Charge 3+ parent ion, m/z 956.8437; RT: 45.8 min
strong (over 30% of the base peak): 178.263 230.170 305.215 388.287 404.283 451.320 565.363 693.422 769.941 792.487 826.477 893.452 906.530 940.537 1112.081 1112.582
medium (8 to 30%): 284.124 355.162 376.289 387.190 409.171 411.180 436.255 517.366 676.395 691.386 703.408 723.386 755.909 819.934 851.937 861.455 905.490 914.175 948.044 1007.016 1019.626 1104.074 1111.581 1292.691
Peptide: [+304.2071]-MSM[+15.9949]K[+304.2071]EVDEQM[+15.9949]LNVQNK[+304.2071]
P(correct): 90%
Alternative assignments: [+304.2071]-M[+15.9949]SMK[+304.2071]EVDEQM[+15.9949]LNVQNK[+304.2071] 5%
Chemical formula: C102[13C]21H209N25[15N]6O39S3
Theoretical neutral mass: 2867.5013 Da
Precursor error: +2.8 ppm
Marked peaks for the first candidate:
cleaved tag	305.215
b1	436.255
y1	451.320
y2	565.363
y3-NH3	676.395
y3	693.422
b7++	723.386
y4	792.487
b9++	851.937
y5	906.530
y6	1019.626

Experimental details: Species: Mus musculus. Sample conditions: material: heart. Digestion: trypsin. Tandem mass spectra were obtained on Orbitrap Fusion Lumos by means of HCD fragmentation.